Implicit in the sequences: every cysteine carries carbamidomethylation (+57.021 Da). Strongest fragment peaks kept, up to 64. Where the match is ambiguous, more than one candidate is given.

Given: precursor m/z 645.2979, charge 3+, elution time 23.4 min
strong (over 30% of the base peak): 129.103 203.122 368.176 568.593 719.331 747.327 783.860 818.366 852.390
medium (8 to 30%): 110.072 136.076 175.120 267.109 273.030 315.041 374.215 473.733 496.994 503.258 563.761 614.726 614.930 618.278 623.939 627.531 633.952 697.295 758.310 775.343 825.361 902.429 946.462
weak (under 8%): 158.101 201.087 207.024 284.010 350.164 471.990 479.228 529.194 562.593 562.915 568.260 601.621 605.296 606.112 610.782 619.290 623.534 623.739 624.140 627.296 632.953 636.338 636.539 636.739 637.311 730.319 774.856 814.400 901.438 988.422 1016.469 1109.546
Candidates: {"MVHEAEQYKAEDEAQR": "confident, 99%"}
PTMs: none; Molecular formula: C80H124N24O30S; Precursor error: +4.3 ppm; Share of listed intensity explained: 64%; From protein: Heat shock 70 kDa protein 6 (HSPA6, P17066); Organism: Homo sapiens
Annotated peaks: 175.120 -> y1 | 374.215 -> y3 | 503.258 -> y4 | 618.278 -> y5 | 747.327 -> y6 | 818.366 -> y7 | 946.462 -> y8 | 473.733 -> y8 2+ | 619.290 -> y10 2+ | 719.331 -> y12 2+ | 783.860 -> y13 2+ | 852.390 -> y14 2+ | 568.593 -> y14 3+ | 601.621 -> y15 3+ | 368.176 -> b3 | 568.260 -> b5 | 697.295 -> b6 | 825.361 -> b7 | 988.422 -> b8 | 610.782 -> y10-NH3 2+ | 774.856 -> y13-H2O 2+ | 775.343 -> y13-NH3 2+ | 350.164 -> b3-H2O | 203.122 -> a2 | 201.087 -> int EA | 267.109 -> int HE | 110.072 -> immonium H | 136.076 -> immonium Y

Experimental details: Organism: Homo sapiens. Enzyme used for proteolysis: trypsin. Fragmentation: HCD.